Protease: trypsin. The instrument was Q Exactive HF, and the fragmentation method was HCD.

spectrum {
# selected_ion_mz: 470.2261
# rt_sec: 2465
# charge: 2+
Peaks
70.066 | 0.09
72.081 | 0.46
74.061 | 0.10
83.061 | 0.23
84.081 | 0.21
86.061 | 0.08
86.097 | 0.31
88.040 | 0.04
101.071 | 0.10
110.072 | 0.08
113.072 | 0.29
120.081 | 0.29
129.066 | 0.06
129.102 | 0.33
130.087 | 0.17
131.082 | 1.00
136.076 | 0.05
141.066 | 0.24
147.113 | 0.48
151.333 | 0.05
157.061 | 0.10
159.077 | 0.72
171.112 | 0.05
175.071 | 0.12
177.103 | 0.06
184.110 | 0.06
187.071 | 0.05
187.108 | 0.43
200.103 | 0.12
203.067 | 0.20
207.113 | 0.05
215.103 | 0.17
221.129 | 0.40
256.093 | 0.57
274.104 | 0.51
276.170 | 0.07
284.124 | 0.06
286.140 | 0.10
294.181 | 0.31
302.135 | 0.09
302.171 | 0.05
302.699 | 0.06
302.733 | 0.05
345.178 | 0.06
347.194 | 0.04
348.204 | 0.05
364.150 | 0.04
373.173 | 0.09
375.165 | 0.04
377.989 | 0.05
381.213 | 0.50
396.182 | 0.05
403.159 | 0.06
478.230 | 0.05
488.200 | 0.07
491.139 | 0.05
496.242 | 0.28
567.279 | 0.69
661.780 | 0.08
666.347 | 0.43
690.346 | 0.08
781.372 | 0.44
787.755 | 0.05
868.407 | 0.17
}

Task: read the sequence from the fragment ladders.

Precursor m/z 470.2261 at 2+ works out to 938.438 Da neutral mass.

Reading the y ions from the C-terminus, with water plus a proton (19.018) as the start:
y1 147.113: +128.095 = K
y2 294.181: +147.068 = F
y3 381.213: +87.032 = S
y4 496.242: +115.029 = D
y5 567.279: +71.037 = A
y6 666.347: +99.068 = V
y7 781.372: +115.025 = D
y8 868.407: +87.035 = S
Gap between the last y ion and the whole peptide (MH+): 71.04 = A

Start at 1.007 (a proton) and follow the b series from the N-terminus:
b2 159.077: +158.070 = tentatively A + S, or G + T, order unknown
b3 274.104: +115.027 = D
b4 373.173: +99.069 = V

Match: ASDVADSFK, calculated mass 938.435 Da.

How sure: 0.99
Identified fragments:
72.08 Imm-V
84.08 Imm-K-NH3
88.04 Imm-D
120.08 Imm-F
129.10 y1-H2O
130.09 y1-NH3
131.08 a2
141.07 b2-H2O
147.11 y1
159.08 b2
171.11 internal-VA
175.07 internal-SD-CO
187.07 internal-AD
187.11 internal-DV-CO
203.07 internal-SD
215.10 internal-DV
256.09 b3-H2O
274.10 b3
276.17 y2-H2O
284.12 internal-SDV-H2O
286.14 internal-DVA
294.18 y2
302.14 internal-SDV
345.18 a4
373.17 b4
381.21 y3
478.23 y4-H2O
496.24 y4
567.28 y5
666.35 y6
781.37 y7
868.41 y8